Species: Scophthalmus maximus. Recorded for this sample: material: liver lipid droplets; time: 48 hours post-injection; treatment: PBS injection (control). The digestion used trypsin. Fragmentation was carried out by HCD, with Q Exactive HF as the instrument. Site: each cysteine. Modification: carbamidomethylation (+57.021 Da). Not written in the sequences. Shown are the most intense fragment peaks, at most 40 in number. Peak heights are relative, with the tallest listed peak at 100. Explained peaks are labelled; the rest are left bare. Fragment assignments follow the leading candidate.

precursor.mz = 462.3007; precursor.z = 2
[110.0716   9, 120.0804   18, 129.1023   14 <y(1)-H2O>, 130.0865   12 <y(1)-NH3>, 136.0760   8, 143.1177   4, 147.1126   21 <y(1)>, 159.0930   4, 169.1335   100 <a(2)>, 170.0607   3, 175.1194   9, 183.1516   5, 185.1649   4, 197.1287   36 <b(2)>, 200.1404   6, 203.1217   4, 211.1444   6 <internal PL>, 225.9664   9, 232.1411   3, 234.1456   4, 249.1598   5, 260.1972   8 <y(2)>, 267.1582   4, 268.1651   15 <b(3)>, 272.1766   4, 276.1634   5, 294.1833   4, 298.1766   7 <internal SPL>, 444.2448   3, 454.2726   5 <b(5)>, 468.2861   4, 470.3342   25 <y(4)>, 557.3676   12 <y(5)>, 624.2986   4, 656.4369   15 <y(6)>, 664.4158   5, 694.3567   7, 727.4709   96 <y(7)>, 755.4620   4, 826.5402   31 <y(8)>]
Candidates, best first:
1) PVAVSPLIK, confident
Molecular formula: C44H78N10O11
Calculated mass: 922.5852 Da
Share of listed intensity explained: 74%
Backbone bonds with an ion: 7 of 8
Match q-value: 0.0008
Source protein: ATP synthase F(0) complex subunit e, mitochondrial (atp5mea, A0A2U9CEW7)
Residues: 4-12
Organism: Scophthalmus maximus
Neutral mass: 922.587 Da
Residues the ladder does not order: P6-L7